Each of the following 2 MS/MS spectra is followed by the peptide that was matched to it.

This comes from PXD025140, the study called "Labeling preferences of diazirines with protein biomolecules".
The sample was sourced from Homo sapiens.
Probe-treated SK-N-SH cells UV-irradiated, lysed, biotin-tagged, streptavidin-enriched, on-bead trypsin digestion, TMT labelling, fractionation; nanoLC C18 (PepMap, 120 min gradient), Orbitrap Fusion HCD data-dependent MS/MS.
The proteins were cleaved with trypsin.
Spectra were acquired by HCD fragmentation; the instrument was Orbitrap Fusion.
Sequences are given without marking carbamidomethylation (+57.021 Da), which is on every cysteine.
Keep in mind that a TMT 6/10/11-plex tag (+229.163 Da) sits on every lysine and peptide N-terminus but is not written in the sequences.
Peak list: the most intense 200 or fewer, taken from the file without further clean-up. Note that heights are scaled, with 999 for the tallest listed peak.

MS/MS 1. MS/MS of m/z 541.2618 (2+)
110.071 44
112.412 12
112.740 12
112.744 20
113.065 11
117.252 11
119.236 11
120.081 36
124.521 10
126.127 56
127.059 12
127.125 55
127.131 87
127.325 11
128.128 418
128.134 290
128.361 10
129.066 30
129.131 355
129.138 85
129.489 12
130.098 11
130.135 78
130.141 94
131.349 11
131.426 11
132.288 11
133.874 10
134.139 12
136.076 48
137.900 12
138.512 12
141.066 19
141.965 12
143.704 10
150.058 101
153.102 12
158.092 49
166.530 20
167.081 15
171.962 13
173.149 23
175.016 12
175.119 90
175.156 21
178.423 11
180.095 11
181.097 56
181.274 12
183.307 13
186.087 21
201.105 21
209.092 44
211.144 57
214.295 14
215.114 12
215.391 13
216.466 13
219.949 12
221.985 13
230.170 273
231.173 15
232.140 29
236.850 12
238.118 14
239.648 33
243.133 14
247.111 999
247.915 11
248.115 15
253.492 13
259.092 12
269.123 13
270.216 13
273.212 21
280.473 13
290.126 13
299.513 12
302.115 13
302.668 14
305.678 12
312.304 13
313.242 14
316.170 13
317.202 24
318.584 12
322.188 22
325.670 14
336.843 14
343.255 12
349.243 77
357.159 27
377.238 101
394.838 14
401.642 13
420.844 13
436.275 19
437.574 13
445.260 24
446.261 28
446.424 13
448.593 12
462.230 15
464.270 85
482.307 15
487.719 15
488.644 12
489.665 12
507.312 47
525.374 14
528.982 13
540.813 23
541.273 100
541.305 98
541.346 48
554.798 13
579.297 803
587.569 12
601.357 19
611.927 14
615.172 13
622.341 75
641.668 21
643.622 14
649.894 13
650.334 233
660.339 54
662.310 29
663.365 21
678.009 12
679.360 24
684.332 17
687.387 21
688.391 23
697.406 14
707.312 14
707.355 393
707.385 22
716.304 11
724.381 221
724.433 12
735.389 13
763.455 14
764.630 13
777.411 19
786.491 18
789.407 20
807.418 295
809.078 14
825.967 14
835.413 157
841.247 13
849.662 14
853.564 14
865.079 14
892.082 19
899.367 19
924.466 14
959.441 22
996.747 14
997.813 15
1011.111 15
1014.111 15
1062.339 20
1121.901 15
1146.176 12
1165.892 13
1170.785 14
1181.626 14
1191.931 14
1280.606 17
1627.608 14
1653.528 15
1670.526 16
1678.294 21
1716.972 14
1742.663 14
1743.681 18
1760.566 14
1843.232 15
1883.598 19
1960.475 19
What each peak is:
m/z 247.111: y2
m/z 579.297: b3
m/z 128.128: tag reporter
m/z 707.355: b5
m/z 129.131: tag reporter
m/z 807.418: a6
m/z 128.134: tag reporter
m/z 230.170: intact tag
m/z 650.334: b4
m/z 835.413: b6
m/z 377.238: b1
m/z 150.058: y1
m/z 130.141: tag reporter
m/z 127.131: tag reporter
m/z 464.270: b2
m/z 129.138: tag reporter
m/z 130.135: tag reporter
m/z 349.243: a1
m/z 622.341: a4
m/z 126.127: tag reporter
m/z 127.125: tag reporter
m/z 158.092: GQ-CO internal
m/z 120.081: F immonium
m/z 129.066: AG internal
m/z 446.261: b2-H2O
m/z 357.159: y3-H2O
m/z 679.360: a5
m/z 186.087: GQ internal
m/z 436.275: a2
m/z 248.115: y2 isotope
m/z 231.173: intact tag isotope
Best candidate: FSDAGQPM
P(correct): 0.99
Next best: n/a
Mods: only the fixed ones | Error: -2.1 ppm | Observed mass: 1080.509 Da | Residues whose order the peaks leave open: none

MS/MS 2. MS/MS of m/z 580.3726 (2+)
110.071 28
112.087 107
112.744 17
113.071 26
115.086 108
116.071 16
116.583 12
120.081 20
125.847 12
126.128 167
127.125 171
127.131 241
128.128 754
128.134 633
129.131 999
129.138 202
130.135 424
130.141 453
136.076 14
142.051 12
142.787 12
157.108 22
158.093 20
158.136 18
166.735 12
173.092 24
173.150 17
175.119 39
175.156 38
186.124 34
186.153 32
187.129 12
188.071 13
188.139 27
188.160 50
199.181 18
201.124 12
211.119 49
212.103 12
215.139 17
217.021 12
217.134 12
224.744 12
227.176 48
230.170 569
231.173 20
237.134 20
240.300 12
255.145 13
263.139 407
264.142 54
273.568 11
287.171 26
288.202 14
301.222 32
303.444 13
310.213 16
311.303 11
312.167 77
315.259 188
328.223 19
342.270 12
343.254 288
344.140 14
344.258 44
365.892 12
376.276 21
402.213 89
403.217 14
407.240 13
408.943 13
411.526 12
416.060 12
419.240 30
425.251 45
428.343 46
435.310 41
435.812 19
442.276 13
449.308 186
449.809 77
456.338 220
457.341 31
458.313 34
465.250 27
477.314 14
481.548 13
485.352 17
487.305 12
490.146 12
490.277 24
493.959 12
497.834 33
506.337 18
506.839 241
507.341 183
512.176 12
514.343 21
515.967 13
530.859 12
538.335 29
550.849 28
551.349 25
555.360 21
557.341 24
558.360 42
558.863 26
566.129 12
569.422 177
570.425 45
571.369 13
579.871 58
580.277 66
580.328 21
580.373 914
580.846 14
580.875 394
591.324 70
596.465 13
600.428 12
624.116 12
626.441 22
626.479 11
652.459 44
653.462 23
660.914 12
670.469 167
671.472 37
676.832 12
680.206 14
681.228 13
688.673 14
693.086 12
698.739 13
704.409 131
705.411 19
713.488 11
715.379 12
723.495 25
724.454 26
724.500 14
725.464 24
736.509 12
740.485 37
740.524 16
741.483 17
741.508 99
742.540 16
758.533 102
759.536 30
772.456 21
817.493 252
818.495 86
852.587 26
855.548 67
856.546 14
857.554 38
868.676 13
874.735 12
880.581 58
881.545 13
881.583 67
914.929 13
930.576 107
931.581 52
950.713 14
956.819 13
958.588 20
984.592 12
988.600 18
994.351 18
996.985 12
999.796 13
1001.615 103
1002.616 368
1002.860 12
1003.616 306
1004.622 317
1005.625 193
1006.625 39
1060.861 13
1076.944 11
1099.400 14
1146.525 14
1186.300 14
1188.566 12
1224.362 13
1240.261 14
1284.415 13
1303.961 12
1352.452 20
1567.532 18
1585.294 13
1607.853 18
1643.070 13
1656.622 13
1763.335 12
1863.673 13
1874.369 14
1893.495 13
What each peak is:
m/z 129.131: tag reporter
m/z 580.373: precursor++
m/z 128.128: tag reporter
m/z 128.134: tag reporter
m/z 230.170: intact tag
m/z 130.141: tag reporter
m/z 130.135: tag reporter
m/z 263.139: y2
m/z 580.875: precursor++ isotope
m/z 343.254: b1
m/z 817.493: y7
m/z 127.131: tag reporter
m/z 456.338: b2
m/z 129.138: tag reporter
m/z 315.259: a1
m/z 449.308: b6++
m/z 569.422: b3
m/z 127.125: tag reporter
m/z 670.469: b4
m/z 126.128: tag reporter
m/z 704.409: y6
m/z 112.087: R-NH3 immonium
m/z 741.508: b5
m/z 402.213: y3-NH3
m/z 818.495: y7 isotope
m/z 449.809: b6++ isotope
m/z 591.324: y5
m/z 880.581: b6-NH3
m/z 264.142: y2 isotope
m/z 227.176: IL internal
m/z 428.343: a2
m/z 570.425: b3 isotope
m/z 652.459: b4-H2O
m/z 344.258: b1 isotope
m/z 671.472: b4 isotope
m/z 497.834: b7++
m/z 457.341: b2 isotope
m/z 419.240: y3
m/z 723.495: b5-H2O
m/z 490.277: y4
m/z 173.092: TA internal
m/z 653.462: b4-H2O isotope
m/z 231.173: intact tag isotope
m/z 120.081: F immonium
m/z 705.411: y6 isotope
m/z 328.223: ILT internal
m/z 199.181: IL-CO internal
m/z 215.139: LT internal
m/z 310.213: ILT-H2O internal
m/z 403.217: y3-NH3 isotope
m/z 724.500: b5-H2O isotope
m/z 442.276: LTAR internal
m/z 571.369: precursor-H2O++
Best candidate: IILTARPF
P(correct): 0.99
Next best: n/a
Mods: only the fixed ones | Error: -1.8 ppm | Observed mass: 1158.731 Da | Residues whose order the peaks leave open: none